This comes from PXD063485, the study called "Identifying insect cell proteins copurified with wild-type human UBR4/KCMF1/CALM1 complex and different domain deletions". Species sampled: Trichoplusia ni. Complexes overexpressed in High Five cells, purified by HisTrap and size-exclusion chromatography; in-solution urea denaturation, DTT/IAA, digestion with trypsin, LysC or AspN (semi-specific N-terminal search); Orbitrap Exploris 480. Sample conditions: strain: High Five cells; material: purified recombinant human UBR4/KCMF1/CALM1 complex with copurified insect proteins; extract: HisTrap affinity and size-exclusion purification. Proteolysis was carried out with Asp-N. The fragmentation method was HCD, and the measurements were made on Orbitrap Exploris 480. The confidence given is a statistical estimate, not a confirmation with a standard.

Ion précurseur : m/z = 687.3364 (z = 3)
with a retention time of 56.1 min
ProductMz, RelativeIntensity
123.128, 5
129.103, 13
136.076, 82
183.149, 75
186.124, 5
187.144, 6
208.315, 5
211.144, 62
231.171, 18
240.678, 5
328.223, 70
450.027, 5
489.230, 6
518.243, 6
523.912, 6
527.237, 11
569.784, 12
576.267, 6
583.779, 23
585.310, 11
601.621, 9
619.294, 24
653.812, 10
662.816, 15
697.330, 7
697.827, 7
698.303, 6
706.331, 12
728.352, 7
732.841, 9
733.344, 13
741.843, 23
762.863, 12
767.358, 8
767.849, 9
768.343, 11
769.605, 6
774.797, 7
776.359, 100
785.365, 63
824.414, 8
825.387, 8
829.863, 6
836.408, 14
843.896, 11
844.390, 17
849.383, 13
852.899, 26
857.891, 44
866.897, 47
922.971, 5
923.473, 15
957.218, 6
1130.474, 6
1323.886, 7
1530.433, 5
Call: ARNKDNHC[+57.0215]GIASSASYPLV - firm, 99%
Monoisotopic mass: 2058.9905 Da
Backbone bonds with an ion: 11 of 18
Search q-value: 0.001
Organism: Trichoplusia ni
Cleavage: one end was not made by the enzyme
Order taken from the database: A1-D5, N6-H7, C8-G9, L18-V19
Ion assignments:
- imm Y, 136.08
- PL-CO internal, 183.15
- PL internal, 211.14
- y2, 231.17
- y3, 328.22
- b9^2, 527.24
- b10^2, 583.78
- b5, 585.31
- b11^2, 619.29
- b12-H2O^2, 653.81
- b12^2, 662.82
- b13-H2O^2, 697.33
- b13-H2O^2+i, 697.83
- b13^2, 706.33
- b14-H2O^2, 732.84
- b14-H2O^2+i, 733.34
- b14^2, 741.84
- b15-H2O^2, 776.36
- b15^2, 785.37
- b7, 836.41
- b16-H2O^2, 857.89
- b16^2, 866.90